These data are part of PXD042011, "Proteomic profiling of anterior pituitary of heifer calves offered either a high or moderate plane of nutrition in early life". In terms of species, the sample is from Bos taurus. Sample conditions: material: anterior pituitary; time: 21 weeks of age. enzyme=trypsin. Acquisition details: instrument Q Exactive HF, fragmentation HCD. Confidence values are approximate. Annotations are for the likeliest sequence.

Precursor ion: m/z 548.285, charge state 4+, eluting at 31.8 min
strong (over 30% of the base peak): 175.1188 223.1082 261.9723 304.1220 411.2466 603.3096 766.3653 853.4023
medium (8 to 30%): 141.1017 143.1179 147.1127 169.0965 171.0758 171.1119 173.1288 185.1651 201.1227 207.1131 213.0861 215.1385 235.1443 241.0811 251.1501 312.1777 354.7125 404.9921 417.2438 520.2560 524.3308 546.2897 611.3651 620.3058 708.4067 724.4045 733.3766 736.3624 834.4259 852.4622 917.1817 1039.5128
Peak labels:
175.1188	y1
417.2438	y3
546.2897	y4
603.3096	y5
766.3653	y6
853.4023	y7
724.4045	b7
Best hit: GRKEPGVPASASTVSYGELER (fairly high)
Modifications: none | Share of listed intensity explained: 33% | Bond coverage: 7 of 20 | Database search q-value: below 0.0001 | Source protein: Myosin heavy chain 14 (MYH14, A0AAA9S4Q7) | Position in protein: 311-331 | Precursor neutral mass: 2189.111 Da | Order not shown by the fragments: G1-V7, P8-V14, L19-E20